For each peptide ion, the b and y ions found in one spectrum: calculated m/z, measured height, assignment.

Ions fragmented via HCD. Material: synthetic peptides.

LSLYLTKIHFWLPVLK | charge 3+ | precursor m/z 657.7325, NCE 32
147.113/34% [y1]
201.123/62% [b2]
260.197/38% [y2]
314.207/10% [b3]
359.265/4% [y3]
456.318/94% [y4]
477.271/12% [b4]
520.308/14% [y8++]
535.324/4% [b9++]
569.402/20% [y5]
576.850/6% [y9++]
590.355/3% [b5]
608.858/4% [b10++]
640.898/18% [y10++]
691.421/54% [y11++]
701.898/3% [b11++]
747.963/83% [y12++]
755.481/28% [y6]
758.440/7% [b12++]
806.966/4% [b13++]
819.497/8% [b7]
829.495/100% [y13++]
856.500/4% [b14++]
886.037/42% [y14++]
902.550/37% [y7]
913.042/2% [b15++]
929.553/48% [y15++]
932.582/4% [b8]
1039.609/47% [y8]
1069.641/4% [b9]
1152.693/17% [y9]
1216.709/2% [b10]
1280.788/5% [y10]
1381.835/8% [y11]
1402.788/9% [b11]
1494.920/3% [y12]

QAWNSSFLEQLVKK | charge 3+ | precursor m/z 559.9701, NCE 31
147.113/29% [y1]
200.103/15% [b2]
275.208/34% [y2]
308.213/5% [y5++]
372.734/9% [y6++]
374.276/19% [y3]
386.182/4% [b3]
429.276/23% [y7++]
487.360/20% [y4]
500.225/2% [b4]
502.811/21% [y8++]
546.327/28% [y9++]
587.257/3% [b5]
589.843/78% [y10++]
615.419/33% [y5]
646.864/100% [y11++]
674.289/2% [b6]
739.904/46% [y12++]
744.461/69% [y6]
766.399/5% [b13++]
775.422/12% [y13++]
821.358/3% [b7]
857.545/50% [y7]
1004.614/27% [y8]
1091.646/11% [y9]
1178.678/10% [y10]
1292.721/4% [y11]

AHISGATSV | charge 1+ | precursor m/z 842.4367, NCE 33
205.118/2% [y2]
209.103/100% [b2]
306.166/3% [y3]
322.187/55% [b3]
377.203/1% [y4]
409.219/11% [b4]
434.225/1% [y5]
466.241/10% [b5]
521.257/2% [y6]
537.278/21% [b6]
634.341/2% [y7]
638.326/7% [b7]
725.358/3% [b8]
771.400/4% [y8]

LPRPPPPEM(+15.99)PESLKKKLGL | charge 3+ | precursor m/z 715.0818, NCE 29
132.102/26% [y1]
189.123/20% [y2]
211.144/24% [b2]
232.653/20% [b4++]
281.179/51% [b5++]
329.705/37% [b6++]
367.245/50% [b3]
430.302/16% [y4]
442.753/70% [b8++]
443.808/17% [y8++]
464.298/16% [b4]
516.271/60% [b9++]
556.856/98% [y10++]
558.397/24% [y5]
629.318/16% [b11++]
630.373/33% [y11++]
672.834/14% [b12++]
686.492/31% [y6]
884.499/100% [b8]
886.608/14% [y8]
1031.534/50% [b9]
1112.704/71% [y10]

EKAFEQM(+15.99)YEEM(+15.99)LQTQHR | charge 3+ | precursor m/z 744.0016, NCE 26
175.119/30% [y1]
258.145/18% [b2]
271.146/7% [y4++]
312.178/35% [y2]
329.182/34% [b3]
335.175/6% [y5++]
391.717/14% [y6++]
440.236/25% [y3]
440.697/6% [b7++]
465.235/18% [y7++]
476.250/12% [b4]
529.756/13% [y8++]
541.284/76% [y4]
586.750/5% [b9++]
594.277/6% [y9++]
605.293/10% [b5]
651.271/11% [b10++]
669.343/88% [y5]
675.809/11% [y10++]
724.789/18% [b11++]
733.352/8% [b6]
749.327/20% [y11++]
782.427/53% [y6]
813.356/24% [y12++]
845.360/3% [b13++]
877.877/29% [y13++]
880.387/7% [b7]
895.884/2% [b14++]
929.462/24% [y7]
951.411/51% [y14++]
986.930/100% [y15++]
1028.443/6% [b16++]
1043.450/6% [b8]
1058.505/20% [y8]
1172.493/9% [b9]
1187.547/9% [y9]
1301.535/8% [b10]
1350.611/6% [y10]
1448.571/3% [b11]
1497.646/3% [y11]
1561.655/3% [b12]

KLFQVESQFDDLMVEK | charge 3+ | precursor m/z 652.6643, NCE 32
147.113/30% [y1]
242.186/12% [b2]
259.160/4% [b4++]
276.155/33% [y2]
308.694/4% [b5++]
310.178/2% [y5++]
373.216/7% [b6++]
375.224/45% [y3]
389.255/12% [b3]
416.732/10% [b7++]
480.761/2% [b8++]
498.739/4% [y8++]
506.264/48% [y4]
517.313/42% [b4]
562.768/2% [y9++]
606.284/1% [y10++]
611.809/3% [b10++]
616.382/72% [b5]
619.348/39% [y5]
720.340/2% [y12++]
734.375/59% [y6]
745.424/54% [b6]
832.456/18% [b7]
849.402/100% [y7]
960.515/34% [b8]
996.471/84% [y8]
1124.529/4% [y9]
1211.561/11% [y10]
1222.610/2% [b10]
1337.637/6% [b11]
1340.604/2% [y11]